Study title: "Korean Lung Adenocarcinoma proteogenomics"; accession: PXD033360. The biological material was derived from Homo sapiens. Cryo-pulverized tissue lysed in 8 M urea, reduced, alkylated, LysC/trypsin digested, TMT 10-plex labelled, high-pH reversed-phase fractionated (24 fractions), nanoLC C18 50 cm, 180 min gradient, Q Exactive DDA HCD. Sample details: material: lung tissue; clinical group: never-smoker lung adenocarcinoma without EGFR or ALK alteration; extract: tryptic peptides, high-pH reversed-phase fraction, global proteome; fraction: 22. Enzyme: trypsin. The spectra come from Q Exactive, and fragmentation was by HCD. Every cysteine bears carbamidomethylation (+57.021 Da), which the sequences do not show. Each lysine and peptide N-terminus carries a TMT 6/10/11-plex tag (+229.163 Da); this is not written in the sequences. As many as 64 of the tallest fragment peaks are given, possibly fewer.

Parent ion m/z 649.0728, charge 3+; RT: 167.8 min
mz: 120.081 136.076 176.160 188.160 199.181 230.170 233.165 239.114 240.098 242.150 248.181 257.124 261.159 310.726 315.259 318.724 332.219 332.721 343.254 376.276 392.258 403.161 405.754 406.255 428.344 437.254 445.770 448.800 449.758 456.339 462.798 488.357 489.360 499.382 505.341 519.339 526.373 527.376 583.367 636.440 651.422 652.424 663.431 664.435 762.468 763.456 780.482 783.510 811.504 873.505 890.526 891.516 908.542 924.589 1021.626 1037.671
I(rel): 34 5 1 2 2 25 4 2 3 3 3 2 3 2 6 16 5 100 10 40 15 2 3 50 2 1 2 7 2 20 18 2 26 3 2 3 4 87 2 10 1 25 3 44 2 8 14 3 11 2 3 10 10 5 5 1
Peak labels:
y1 376.276
y2 489.360
y3 652.424
y4 780.482
y5 908.542
y6 1021.626
b1 343.254
b2 456.339
b3 527.376
b4 664.435
b4²⁺ 332.721
b5 811.504
b5²⁺ 406.255
b6 924.589
b6²⁺ 462.798
b7 1037.671
b7²⁺ 519.339
b8²⁺ 583.367
y4-H2O 762.468
y4-NH3 763.456
y5-NH3 891.516
a1 315.259
a2 428.344
a3 499.382
a4 636.440
a5 783.510
internal FL-CO 233.165
internal IQ 242.150
internal QQ 257.124
internal FL 261.159
imm F 120.081
imm Y 136.076
tag ion 230.170
Possible identities:
- IIAHFLIQQYLK | 99%
Modified residues: only the fixed ones
Mass error: -0.0 ppm
Cleavages seen: 11 of 11
Source protein: ATP-dependent DNA helicase Q1 (RECQL, P46063)
Taxon: Homo sapiens
Residues the ladder does not order: none